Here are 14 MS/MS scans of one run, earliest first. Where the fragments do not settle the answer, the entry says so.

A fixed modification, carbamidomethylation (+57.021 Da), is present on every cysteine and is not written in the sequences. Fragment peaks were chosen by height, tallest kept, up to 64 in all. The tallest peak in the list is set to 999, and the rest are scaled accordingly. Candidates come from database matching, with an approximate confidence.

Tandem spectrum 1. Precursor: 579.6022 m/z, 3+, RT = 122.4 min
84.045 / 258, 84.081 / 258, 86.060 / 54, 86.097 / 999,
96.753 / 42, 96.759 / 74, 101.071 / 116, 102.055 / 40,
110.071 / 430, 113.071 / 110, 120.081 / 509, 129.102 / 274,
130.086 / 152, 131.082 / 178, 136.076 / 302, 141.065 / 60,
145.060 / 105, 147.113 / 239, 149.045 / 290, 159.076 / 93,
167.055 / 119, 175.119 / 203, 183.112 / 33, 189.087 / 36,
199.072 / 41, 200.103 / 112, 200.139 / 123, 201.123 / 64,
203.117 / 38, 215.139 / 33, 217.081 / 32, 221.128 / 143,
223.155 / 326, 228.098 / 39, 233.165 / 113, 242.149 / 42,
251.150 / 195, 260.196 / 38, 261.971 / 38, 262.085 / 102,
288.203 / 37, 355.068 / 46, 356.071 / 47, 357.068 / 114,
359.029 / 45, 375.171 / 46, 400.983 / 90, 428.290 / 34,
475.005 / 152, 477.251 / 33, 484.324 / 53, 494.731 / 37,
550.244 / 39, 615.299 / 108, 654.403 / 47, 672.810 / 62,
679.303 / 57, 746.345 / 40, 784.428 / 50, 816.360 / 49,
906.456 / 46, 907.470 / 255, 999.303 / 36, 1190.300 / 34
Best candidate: SGTFDLQATHSDGCLK
ID confidence: confident, 99%
Monoisotopic mass: 1735.7835 Da
Fragment assignments:
84.05	Q-17 immonium
84.08	K-17 immonium
86.10	L/I immonium
101.07	Q immonium
110.07	H immonium
120.08	F immonium
129.10	y1-18
130.09	y1-17
145.06	b2
147.11	y1
228.10	b3-18
260.20	y2
375.17	b4-18
477.25	y4
494.73	y9^2
550.24	y10-17^2
615.30	y11^2
672.81	y12^2
679.30	y6
746.35	y13^2
816.36	y7

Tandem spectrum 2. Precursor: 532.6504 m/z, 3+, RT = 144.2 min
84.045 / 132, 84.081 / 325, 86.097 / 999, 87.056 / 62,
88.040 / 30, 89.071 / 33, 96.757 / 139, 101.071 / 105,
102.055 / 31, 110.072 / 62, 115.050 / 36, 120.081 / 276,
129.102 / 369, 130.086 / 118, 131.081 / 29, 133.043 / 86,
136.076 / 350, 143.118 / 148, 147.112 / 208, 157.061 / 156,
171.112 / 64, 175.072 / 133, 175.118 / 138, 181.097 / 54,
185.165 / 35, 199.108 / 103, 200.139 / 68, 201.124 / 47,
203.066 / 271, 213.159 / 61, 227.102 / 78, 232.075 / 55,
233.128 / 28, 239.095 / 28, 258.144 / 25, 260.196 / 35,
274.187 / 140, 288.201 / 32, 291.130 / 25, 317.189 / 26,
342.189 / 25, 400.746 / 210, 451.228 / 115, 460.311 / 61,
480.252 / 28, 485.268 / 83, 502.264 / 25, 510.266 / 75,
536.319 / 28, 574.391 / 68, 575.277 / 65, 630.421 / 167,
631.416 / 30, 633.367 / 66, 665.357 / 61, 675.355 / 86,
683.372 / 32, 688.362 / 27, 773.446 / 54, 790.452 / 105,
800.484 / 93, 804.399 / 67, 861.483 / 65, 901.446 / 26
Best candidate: NEKLPTLPESVLKK
ID confidence: probable, 90%
Monoisotopic mass: 1594.9294 Da; Protein match: Large ribosomal subunit protein uL30 (TRIADDRAFT_36785, B3SD15)
Fragment assignments:
84.05	E-18 immonium
84.08	K-17 immonium
86.10	L/I immonium
87.06	a1
102.06	E immonium
129.10	y1-18
130.09	y1-17
147.11	y1
342.19	b6^2
400.75	y7^2
485.27	b4
574.39	y5
665.36	b6-18
683.37	b6
800.48	y7
Probably mixed in: SDACGISLIK [z=2] - b2 203.07, y2 260.20, y4 460.31, y6 630.42, y7 790.45, y8 861.48

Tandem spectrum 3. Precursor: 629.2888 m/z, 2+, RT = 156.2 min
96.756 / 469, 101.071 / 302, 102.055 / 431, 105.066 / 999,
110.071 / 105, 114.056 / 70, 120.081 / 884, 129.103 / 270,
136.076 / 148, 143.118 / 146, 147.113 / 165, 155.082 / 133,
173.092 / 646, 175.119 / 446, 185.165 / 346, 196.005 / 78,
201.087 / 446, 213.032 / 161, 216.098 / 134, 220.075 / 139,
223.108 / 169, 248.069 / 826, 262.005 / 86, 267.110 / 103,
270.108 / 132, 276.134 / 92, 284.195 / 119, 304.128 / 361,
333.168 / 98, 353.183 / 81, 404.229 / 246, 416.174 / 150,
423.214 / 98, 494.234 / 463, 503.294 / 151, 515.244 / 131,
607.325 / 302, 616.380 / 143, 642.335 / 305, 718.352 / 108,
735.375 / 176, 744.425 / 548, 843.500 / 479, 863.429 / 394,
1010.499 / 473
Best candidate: SCFQQIGFDR
ID confidence: confident, 99%
Monoisotopic mass: 1256.5608 Da; Protein match: Uncharacterized protein (TRIADDRAFT_54884, B3RT95)
Fragment assignments:
101.07	Q immonium
120.08	F immonium
175.12	y1
220.08	a2
248.07	b2
423.21	y7-18^2
494.23	y4
607.33	y5
718.35	y6-17
735.38	y6
863.43	y7
1010.50	y8

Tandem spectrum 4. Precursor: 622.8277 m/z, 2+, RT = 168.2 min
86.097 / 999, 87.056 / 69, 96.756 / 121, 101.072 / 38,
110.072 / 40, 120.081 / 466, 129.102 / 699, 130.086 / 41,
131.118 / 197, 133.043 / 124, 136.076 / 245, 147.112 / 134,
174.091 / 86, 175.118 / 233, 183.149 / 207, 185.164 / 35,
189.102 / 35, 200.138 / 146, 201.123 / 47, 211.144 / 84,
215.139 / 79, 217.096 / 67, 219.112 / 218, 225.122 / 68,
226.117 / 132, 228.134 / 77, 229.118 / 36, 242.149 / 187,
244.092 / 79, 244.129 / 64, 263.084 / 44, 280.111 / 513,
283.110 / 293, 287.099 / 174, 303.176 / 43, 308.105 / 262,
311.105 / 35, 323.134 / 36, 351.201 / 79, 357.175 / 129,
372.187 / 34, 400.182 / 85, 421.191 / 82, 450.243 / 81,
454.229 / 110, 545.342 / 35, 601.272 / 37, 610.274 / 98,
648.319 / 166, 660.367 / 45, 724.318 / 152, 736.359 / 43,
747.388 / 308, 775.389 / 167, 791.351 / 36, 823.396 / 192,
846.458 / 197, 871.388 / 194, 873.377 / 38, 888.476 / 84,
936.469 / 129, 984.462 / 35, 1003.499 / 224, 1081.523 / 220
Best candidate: LQDIDDGSLIR
ID confidence: confident, 99%
Monoisotopic mass: 1243.6408 Da; Protein match: Clu domain-containing protein (TRIADDRAFT_28748, B3S4I9)
Fragment assignments:
86.10	L/I immonium
101.07	Q immonium
175.12	y1
225.12	b2-17
242.15	b2
357.18	b3
545.34	y5
660.37	y6
775.39	y7
888.48	y8
1003.50	y9
Probably mixed in: M[Oxidation]YDDDKPIFNCFQR [z=3] - y2 303.18, b2 311.11, y3 450.24, y4 610.27, y5 724.32, y6 871.39, y7 984.46, y8 1081.52

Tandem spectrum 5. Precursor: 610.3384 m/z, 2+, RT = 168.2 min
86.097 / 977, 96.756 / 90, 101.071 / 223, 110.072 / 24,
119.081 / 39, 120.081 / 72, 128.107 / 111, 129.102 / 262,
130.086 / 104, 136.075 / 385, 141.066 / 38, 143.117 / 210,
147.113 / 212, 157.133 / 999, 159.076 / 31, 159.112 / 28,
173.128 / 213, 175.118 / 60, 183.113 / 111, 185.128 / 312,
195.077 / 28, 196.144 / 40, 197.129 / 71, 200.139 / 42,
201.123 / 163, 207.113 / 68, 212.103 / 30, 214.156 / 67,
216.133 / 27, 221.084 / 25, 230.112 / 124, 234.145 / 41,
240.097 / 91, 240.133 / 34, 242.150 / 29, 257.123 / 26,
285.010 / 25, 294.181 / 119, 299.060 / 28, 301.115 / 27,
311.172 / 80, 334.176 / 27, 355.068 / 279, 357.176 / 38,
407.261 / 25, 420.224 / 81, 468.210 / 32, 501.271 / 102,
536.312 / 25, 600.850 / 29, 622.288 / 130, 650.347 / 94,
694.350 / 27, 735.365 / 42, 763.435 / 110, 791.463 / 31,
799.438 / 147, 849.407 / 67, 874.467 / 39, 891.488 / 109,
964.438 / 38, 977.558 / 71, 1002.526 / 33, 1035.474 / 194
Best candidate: VTQQLNEIFK
ID confidence: confident, 99%
Monoisotopic mass: 1218.6608 Da; Protein match: GMP reductase (TRIADDRAFT_63276, B3RVD3)
Fragment assignments:
86.10	L/I immonium
101.07	Q immonium
120.08	F immonium
129.10	y1-18
130.09	y1-17
147.11	y1
173.13	a2
183.11	b2-18
201.12	b2
294.18	y2
311.17	b3-18
357.18	internal LNE
407.26	y3
501.27	y8-18^2
536.31	y4
650.35	y5
763.44	y6
874.47	y7-17
891.49	y7
1002.53	y8-17
Probably mixed in: AIADNISDWSK [z=2] - b2 185.13, y2 234.15, y3 420.22, y6 735.37, y7 849.41, y8 964.44, y9 1035.47

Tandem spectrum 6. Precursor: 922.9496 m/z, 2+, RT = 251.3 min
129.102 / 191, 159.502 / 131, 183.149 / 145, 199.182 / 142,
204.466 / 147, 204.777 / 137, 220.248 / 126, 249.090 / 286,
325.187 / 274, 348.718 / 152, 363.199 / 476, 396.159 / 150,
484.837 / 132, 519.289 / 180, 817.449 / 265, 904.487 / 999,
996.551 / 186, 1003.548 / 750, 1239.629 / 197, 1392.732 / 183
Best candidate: M[Oxidation]TFGQNFVSGGLAGVTSR
ID confidence: probable, 90%
Monoisotopic mass: 1843.8887 Da; Protein match: Solute carrier family 25 member 43 (TRIADDRAFT_36034, B3RW99)
Fragment assignments:
249.09	b2
363.20	y3
396.16	b3
519.29	y5
817.45	y9
904.49	y10
1003.55	y11
1392.73	y14

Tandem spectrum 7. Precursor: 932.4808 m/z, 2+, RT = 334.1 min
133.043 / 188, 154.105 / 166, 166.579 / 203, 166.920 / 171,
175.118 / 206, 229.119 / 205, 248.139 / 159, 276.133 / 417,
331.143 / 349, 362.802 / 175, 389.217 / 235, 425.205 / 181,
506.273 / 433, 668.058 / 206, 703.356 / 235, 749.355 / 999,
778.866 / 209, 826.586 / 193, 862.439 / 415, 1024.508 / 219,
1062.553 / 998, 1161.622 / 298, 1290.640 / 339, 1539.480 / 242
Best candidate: QFIDAQVTVIGADFSPR
ID confidence: confident, 99%
Monoisotopic mass: 1862.9527 Da; Protein match: FAD dependent oxidoreductase domain-containing protein (TRIADDRAFT_64116, B3S2T6)
Fragment assignments:
175.12	y1
229.12	internal ID
248.14	a2
276.13	b2
389.22	b3
506.27	y4
749.36	y7
862.44	y8
1062.55	y10
1161.62	y11

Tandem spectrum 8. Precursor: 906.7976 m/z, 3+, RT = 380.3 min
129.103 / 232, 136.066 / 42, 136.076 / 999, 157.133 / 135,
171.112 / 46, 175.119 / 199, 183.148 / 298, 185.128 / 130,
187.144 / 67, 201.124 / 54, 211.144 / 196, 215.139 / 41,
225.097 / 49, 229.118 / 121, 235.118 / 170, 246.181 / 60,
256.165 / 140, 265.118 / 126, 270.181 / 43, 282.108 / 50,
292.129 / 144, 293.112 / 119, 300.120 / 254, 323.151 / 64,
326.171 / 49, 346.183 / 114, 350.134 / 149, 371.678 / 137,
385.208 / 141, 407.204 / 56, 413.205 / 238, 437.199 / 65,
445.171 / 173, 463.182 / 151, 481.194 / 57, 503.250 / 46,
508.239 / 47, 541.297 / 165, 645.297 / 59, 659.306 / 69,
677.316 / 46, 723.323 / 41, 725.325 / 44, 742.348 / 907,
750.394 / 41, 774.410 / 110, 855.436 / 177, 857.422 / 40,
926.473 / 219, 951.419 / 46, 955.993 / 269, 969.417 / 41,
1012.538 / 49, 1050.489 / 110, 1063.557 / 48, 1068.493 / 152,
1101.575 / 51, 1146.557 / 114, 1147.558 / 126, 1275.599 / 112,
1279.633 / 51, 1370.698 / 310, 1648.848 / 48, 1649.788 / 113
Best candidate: ESYTITIPSDLKPGDLVDVTLDNGR
ID confidence: probable, 90%
Monoisotopic mass: 2717.3760 Da; Protein match: Cytoplasmic aconitate hydratase (TRIADDRAFT_63287, B3RTH5)
Fragment assignments:
136.08	Y immonium
175.12	y1
282.11	internal PSD-18
300.12	internal PSD
346.18	y3
385.21	internal GDLV
413.21	internal IPSD
463.18	b4-18
481.19	b4
541.30	internal PSDLK
677.32	b6-18
774.41	y7
855.44	y16-17^2
955.99	y18^2
1012.54	y19^2
1370.70	y13

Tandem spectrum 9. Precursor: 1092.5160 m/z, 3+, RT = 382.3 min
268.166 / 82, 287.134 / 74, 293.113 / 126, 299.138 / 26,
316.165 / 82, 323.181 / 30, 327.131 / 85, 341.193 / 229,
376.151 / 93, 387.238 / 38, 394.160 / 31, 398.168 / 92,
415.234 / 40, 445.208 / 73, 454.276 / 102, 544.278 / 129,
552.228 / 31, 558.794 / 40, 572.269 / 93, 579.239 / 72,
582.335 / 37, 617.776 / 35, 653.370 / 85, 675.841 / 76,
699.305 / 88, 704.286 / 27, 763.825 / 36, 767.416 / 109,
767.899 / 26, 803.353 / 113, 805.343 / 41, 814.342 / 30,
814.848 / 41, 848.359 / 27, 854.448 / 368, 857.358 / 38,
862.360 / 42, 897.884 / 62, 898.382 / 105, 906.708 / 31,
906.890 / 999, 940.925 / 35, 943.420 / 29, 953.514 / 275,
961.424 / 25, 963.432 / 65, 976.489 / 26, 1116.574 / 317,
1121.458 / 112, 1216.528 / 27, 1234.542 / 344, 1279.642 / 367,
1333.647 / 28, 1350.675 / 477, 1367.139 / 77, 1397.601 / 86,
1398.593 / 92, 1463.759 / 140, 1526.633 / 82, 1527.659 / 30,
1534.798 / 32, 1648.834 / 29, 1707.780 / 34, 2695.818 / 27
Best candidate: VPAFEGSDGTCIYETNAIAYYVSNAQLHGK
ID confidence: likely, 75%
Next best: PVAFEGSDGTCIYETNAIAYYVSNAQLHGK - unlikely, 20%
Fragment assignments (first sequence):
268.17	b3
287.13	internal TNA
293.11	internal YE
299.14	internal YY-28
316.17	internal PAF
323.18	y3-18
327.13	internal YY
341.19	y3
376.15	internal YET-18
387.24	a4
394.16	internal YET
398.17	internal AYY
415.23	b4
445.21	internal PAFE
454.28	y4
544.28	b5
558.79	y10^2
582.34	y5
653.37	y6
675.84	y12^2
767.42	y7
767.90	y14^2
803.35	b8
854.45	y8
943.42	b10-18
953.51	y9
961.42	b10
1116.57	y10
1121.46	b11
1216.53	b12-18
1234.54	b12
1279.64	y11
1333.65	y12-17
1350.68	y12
1397.60	b13
1398.59	b13 M+1
1463.76	y13
1526.63	b14
1534.80	y14
1648.83	y15

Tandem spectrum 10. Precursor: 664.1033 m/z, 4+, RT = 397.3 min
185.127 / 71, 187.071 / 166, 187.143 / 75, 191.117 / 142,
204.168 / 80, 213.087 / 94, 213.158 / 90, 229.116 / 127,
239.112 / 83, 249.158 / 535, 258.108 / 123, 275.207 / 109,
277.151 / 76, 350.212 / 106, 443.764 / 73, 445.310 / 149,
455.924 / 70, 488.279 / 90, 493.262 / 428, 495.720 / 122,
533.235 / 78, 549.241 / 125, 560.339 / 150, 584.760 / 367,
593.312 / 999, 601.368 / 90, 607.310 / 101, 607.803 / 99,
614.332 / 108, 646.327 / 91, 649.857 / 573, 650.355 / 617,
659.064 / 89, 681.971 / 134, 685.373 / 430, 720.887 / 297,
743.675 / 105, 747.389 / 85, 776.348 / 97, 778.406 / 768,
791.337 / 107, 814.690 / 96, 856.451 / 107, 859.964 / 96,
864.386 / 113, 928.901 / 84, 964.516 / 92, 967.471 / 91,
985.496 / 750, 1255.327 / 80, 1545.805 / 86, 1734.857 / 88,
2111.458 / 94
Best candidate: YIVHTLEEIDAALAEGRPDDGLKK
ID confidence: confident, 99%
Monoisotopic mass: 2652.3759 Da; Protein match: Outer dynein arm-docking complex subunit 4 (TRIADDRAFT_30804, B3S849)
Fragment assignments:
185.13	internal AL
187.07	internal DA
213.09	internal PD
213.16	internal IV
229.12	internal ID
239.11	internal HT
249.16	a2
258.11	internal DAA
275.21	y2
277.15	b2
445.31	y4
493.26	b8^2
560.34	y5
593.31	y11^2
607.31	b10^2
614.33	b5
649.86	y12^2
650.36	y12^2 M+1
685.37	y13^2
720.89	y14^2
778.41	y15^2
856.45	b7
967.47	b8-18
985.50	b8

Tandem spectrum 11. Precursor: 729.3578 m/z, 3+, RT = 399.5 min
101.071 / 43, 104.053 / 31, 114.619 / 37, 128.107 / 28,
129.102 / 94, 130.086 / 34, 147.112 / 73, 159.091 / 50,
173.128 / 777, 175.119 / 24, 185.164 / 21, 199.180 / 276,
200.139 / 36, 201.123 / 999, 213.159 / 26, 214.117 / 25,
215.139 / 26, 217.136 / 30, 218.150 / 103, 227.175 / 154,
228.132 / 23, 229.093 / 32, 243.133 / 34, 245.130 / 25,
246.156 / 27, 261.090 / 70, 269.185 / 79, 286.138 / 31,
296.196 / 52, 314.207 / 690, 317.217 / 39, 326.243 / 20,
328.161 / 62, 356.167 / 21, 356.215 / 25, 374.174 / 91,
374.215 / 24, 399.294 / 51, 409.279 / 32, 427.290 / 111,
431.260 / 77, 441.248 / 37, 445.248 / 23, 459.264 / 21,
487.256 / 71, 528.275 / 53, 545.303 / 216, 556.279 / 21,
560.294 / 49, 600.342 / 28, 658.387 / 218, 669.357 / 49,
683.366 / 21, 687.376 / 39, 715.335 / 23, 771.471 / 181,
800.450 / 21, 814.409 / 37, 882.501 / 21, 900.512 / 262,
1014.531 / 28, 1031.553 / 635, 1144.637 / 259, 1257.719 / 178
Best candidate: GDILEIVNLDDENWWQAR
ID confidence: probable, 90%
Monoisotopic mass: 2185.0440 Da; Protein match: MAGUK p55 subfamily member 2 (TRIADDRAFT_63748, B3RRY4)
Fragment assignments:
101.07	Q immonium
159.09	W immonium
175.12	y1
246.16	y2
286.14	b3
374.22	y3
560.29	y4

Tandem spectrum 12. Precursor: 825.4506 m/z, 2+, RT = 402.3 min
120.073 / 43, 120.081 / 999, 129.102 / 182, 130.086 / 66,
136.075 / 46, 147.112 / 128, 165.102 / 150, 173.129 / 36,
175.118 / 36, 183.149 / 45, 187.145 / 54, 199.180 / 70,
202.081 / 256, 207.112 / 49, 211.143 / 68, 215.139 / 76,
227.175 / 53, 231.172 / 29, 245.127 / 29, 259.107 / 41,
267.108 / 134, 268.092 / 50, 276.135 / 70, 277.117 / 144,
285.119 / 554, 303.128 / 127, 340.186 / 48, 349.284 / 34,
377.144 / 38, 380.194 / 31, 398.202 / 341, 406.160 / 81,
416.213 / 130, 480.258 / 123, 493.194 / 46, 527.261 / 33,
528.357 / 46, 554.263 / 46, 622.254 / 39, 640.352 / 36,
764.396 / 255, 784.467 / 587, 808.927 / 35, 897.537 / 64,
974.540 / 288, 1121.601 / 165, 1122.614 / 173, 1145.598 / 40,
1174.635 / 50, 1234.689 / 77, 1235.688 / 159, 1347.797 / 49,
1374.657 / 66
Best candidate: NSTIIFPLPIEFMK
ID confidence: confident, 99%
Monoisotopic mass: 1648.8899 Da; Protein match: Band 7 domain-containing protein (TRIADDRAFT_63487, B3RKW0)
Fragment assignments:
120.08	F immonium
129.10	y1-18
130.09	y1-17
147.11	y1
183.15	internal PL-28
187.15	internal TI-28
199.18	internal II-28
202.08	b2
211.14	internal PL
215.14	internal TI
227.18	internal II
245.13	internal FP
259.11	internal EF-18
277.12	internal EF
285.12	b3-18
303.13	b3
340.19	internal PIE
398.20	b4-18
416.21	b4
554.26	y4
764.40	y6
974.54	y8
1121.60	y9
1122.61	y9 M+1
1234.69	y10

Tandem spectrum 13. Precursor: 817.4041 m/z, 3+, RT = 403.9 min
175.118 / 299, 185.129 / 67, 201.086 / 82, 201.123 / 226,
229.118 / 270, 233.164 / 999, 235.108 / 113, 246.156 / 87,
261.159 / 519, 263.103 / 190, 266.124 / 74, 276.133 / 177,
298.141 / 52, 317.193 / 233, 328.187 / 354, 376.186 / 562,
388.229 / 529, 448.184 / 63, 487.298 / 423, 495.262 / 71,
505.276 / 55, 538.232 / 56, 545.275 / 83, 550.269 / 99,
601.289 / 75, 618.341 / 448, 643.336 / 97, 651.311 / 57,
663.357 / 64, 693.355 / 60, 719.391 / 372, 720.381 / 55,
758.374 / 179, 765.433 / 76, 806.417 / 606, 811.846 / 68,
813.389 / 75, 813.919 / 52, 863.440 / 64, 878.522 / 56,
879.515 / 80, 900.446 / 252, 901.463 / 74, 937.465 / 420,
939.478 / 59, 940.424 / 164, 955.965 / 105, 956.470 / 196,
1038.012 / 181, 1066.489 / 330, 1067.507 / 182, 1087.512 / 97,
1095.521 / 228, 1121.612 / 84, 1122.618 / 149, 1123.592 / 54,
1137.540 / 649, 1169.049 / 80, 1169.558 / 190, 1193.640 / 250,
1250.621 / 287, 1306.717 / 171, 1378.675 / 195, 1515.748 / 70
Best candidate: IFDFQGVQHQIAEMSTMVAAAR
ID confidence: confident, 99%
Monoisotopic mass: 2449.1882 Da; Protein match: Short/branched chain specific acyl-CoA dehydrogenase, mitochondrial (TRIADDRAFT_58518, B3S2X4)
Fragment assignments:
175.12	y1
185.13	internal IA
201.09	internal AE
233.16	a2
235.11	internal FD-28
246.16	y2
261.16	b2
263.10	internal FD
266.12	internal QH
276.13	internal FQ
317.19	y3
376.19	b3
388.23	y4
448.18	internal DFQG
487.30	y5
538.23	internal FDFQ
618.34	y6
651.31	b5
719.39	y7
758.37	y14^2
806.42	y8
813.39	y15-18^2
900.45	y17^2
937.47	y9
955.97	y18-17^2
956.47	y18-17^2 M+1
1038.01	y19^2
1066.49	y10
1067.51	b19^2
1095.52	y20^2
1137.54	y11
1169.05	y21^2
1169.56	y21^2 M+1
1250.62	y12
1378.68	y13
1515.75	y14

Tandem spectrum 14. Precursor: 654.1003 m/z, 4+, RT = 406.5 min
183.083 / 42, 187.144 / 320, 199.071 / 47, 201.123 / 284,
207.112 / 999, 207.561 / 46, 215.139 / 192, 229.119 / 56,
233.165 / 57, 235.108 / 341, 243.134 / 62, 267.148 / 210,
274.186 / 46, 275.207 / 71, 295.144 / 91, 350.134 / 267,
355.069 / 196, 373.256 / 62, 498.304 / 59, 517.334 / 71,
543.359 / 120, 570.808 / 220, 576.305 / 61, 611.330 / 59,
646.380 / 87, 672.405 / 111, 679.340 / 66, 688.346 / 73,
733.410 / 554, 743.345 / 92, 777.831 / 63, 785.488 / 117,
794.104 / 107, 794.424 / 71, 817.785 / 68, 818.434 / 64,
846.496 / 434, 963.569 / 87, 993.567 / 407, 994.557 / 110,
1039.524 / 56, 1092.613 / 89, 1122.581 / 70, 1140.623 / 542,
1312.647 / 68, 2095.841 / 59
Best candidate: YADIIRPSIEDTVFFLSEELKK
ID confidence: probable, 90%
Monoisotopic mass: 2612.3738 Da; Protein match: Adenylosuccinate synthetase (TRIADDRAFT_26635, B3S0D3)
Fragment assignments:
201.12	internal SI
207.11	a2
215.14	internal IE-28
229.12	internal DI
235.11	b2
243.13	internal IE
267.15	internal FF-28
275.21	y2
295.14	internal FF
350.13	b3
498.30	internal DIIR
517.33	y4
570.81	y9^2
576.31	b5
646.38	y5
679.34	b12-17^2
733.41	y6
846.50	y7
993.57	y8
1140.62	y9

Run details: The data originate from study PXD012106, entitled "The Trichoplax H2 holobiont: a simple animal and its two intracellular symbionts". This one is from Trichoplax sp. H2. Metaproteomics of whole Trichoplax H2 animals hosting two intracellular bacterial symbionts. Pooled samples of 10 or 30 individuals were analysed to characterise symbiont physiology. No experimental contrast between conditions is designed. The protein sample was treated with trypsin for digestion. MS2 spectra: HCD, acquired on Q Exactive.